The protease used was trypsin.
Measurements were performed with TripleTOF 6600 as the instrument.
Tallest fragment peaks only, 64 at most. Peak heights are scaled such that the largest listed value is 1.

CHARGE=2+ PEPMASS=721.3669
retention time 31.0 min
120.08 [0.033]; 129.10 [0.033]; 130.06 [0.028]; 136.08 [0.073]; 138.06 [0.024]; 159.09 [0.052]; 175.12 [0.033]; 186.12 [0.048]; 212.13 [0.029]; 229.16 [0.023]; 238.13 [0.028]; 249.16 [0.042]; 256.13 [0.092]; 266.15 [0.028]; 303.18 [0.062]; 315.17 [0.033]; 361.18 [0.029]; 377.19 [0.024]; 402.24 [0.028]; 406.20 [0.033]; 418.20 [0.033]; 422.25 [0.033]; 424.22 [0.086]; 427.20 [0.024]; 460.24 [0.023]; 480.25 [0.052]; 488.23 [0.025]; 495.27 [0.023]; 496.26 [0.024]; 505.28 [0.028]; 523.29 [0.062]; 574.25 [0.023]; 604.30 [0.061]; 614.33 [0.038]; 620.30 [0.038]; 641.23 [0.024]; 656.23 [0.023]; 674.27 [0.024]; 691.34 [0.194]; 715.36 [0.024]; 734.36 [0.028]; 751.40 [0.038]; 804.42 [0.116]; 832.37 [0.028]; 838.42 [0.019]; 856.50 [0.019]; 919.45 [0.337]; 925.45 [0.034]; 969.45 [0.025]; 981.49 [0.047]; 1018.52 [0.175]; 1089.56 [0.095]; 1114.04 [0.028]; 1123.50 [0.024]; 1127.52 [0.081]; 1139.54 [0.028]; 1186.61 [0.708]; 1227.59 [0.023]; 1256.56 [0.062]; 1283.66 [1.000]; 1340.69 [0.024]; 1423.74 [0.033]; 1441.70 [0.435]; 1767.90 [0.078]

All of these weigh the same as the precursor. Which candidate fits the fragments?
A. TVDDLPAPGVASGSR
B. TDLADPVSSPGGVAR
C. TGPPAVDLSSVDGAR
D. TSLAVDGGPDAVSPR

Option: C; peptide: TGPPAVDLSSVDGAR.

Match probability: 0.99
Annotated peaks:
m/z 175.12: y1
m/z 256.13: b3
m/z 303.18: y3
m/z 406.20: b5-H2O
m/z 418.20: y4
m/z 424.22: b5
m/z 460.24: y9++
m/z 505.28: b6-H2O
m/z 523.29: b6
m/z 604.30: y6
m/z 620.30: b7-H2O
m/z 691.34: y7
m/z 751.40: b8
m/z 804.42: y8
m/z 838.42: b9
m/z 919.45: y9
m/z 925.45: b10
m/z 1018.52: y10
m/z 1089.56: y11
m/z 1139.54: b12
m/z 1186.61: y12
m/z 1283.66: y13
m/z 1340.69: y14